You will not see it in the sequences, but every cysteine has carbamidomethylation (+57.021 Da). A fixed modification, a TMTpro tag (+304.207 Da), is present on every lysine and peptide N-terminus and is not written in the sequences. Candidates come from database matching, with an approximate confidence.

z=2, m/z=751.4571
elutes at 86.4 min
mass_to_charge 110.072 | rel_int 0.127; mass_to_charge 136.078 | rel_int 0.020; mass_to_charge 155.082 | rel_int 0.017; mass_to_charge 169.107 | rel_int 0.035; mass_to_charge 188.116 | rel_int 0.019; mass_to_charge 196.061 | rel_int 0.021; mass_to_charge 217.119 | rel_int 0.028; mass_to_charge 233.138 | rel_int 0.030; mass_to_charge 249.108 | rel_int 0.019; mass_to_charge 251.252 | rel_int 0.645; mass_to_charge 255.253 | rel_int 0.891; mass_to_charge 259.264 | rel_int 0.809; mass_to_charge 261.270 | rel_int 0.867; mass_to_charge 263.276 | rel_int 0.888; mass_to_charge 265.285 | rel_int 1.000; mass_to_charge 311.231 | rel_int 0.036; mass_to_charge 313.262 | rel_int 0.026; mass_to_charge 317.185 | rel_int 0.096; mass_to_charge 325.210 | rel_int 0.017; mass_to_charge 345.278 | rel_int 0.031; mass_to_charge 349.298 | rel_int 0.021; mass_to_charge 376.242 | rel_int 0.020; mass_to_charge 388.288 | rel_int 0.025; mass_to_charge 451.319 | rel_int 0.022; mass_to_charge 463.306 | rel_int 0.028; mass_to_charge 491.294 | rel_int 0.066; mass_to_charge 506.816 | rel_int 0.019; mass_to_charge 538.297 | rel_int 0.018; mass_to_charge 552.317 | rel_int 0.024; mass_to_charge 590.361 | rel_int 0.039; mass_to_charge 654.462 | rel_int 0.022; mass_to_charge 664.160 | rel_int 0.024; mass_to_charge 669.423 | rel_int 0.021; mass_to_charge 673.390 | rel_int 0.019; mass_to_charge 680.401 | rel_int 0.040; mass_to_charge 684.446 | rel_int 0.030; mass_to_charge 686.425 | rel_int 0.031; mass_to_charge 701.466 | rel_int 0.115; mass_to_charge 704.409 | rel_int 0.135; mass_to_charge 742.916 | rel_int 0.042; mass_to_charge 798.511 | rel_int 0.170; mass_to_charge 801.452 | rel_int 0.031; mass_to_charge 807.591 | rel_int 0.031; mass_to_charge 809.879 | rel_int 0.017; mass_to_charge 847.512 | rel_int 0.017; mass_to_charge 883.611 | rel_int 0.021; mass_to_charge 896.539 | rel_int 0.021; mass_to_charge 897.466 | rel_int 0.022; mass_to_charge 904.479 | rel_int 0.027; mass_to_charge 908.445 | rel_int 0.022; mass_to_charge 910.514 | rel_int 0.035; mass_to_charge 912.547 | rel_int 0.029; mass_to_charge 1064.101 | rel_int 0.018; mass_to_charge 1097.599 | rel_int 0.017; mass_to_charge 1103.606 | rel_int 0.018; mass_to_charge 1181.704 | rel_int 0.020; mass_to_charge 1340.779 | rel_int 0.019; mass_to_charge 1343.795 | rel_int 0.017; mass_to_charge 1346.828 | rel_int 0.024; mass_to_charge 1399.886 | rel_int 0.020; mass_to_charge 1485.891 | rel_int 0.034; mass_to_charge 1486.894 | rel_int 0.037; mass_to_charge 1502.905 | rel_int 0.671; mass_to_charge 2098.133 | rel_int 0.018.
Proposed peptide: WVNPHKL (90%)
Modified residues: only the fixed ones
Explained intensity: 10%
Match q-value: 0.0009
Source protein: Glucose-6-phosphate 1-dehydrogenase (G6PD, O55044)
Taxon: Cricetulus griseus
Order not shown by the fragments: H5-L7
Fragment ions: y3 +HKL 701.466, y4 +P 798.511, y5 +N 912.547, b1 +W 491.294, b2 +V 590.361, b3 +N 704.409, b4 +P 801.452, y3-NH3 684.446, a1 463.306, imm H 110.072

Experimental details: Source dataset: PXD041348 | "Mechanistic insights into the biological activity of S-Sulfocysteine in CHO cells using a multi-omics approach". The sample was sourced from Cricetulus griseus. Conditions of this sample: run type: fraction series; strain: CHO-K1 GS; material: cells; extract: tryptic peptides, high pH reversed-phase fraction; fraction: fraction 4. Cleaved with trypsin. Run on timsTOF Pro.